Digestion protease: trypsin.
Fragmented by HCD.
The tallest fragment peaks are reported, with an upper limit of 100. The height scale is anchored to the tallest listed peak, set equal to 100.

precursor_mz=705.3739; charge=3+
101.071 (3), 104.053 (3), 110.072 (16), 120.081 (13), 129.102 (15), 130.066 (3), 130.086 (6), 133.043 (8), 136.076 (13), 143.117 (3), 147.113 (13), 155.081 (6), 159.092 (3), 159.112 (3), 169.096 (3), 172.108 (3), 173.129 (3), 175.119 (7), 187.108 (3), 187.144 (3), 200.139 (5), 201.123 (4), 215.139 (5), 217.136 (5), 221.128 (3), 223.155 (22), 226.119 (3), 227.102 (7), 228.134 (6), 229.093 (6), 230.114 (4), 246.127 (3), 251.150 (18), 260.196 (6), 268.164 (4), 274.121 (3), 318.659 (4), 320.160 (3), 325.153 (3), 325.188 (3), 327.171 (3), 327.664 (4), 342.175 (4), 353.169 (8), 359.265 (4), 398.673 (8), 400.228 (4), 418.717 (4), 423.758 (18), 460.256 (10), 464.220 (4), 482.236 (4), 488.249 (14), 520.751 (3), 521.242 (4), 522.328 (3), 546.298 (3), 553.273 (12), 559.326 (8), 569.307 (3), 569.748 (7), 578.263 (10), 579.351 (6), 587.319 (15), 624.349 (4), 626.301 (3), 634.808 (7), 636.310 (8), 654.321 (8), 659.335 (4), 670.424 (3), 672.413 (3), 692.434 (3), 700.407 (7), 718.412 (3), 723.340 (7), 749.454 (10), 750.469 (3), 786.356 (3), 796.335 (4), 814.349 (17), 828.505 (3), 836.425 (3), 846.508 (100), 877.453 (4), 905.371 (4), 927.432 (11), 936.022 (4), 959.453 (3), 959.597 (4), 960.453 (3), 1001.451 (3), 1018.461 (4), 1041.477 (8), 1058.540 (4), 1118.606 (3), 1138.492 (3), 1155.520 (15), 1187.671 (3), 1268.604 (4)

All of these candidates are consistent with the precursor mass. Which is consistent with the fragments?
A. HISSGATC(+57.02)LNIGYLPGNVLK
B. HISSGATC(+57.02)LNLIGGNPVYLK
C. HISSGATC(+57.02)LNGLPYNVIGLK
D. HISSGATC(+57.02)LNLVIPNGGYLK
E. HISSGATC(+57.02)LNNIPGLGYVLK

E - HISSGATC(+57.02)LNNIPGLGYVLK.

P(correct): 99%
Fragment ions:
- 147.113: y1+
- 260.196: y2+
- 359.265: y3+
- 522.328: y4+
- 579.351: y5+
- 692.434: y6+
- 749.454: y7+
- 846.508: y8+
- 423.758: y8++
- 959.597: y9+
- 1187.671: y11+
- 251.150: b2+
- 482.236: b5+
- 553.273: b6+
- 654.321: b7+
- 327.664: b7++
- 814.349: b8+
- 927.432: b9+
- 464.220: b9++
- 1041.477: b10+
- 521.242: b10++
- 1155.520: b11+
- 578.263: b11++
- 1268.604: b12+
- 634.808: b12++
- 129.102: y1-H2O+
- 130.086: y1-NH3+
- 636.310: b7-H2O+
- 318.659: b7-H2O++
- 796.335: b8-H2O+
- 398.673: b8-H2O++
- 1138.492: b11-NH3+
- 569.748: b11-NH3++
- 223.155: a2+
- 786.356: a8+
- 155.081: int. PG
- 173.129: int. IS-CO
- 200.139: int. LN-CO
- 201.123: int. IS
- 228.134: int. LN
- 229.093: int. NN
- 230.114: int. GAT
- 246.127: int. C(+57.02)L-CO
- 268.164: int. IPG
- 274.121: int. C(+57.02)L
- 320.160: int. GYV
- 325.188: int. NIP
- 342.175: int. LNN
- 488.249: int. PGLGY
- 587.319: int. PGLGYV
- 110.072: imm. H
- 133.043: imm. C(cam)
- 136.076: imm. Y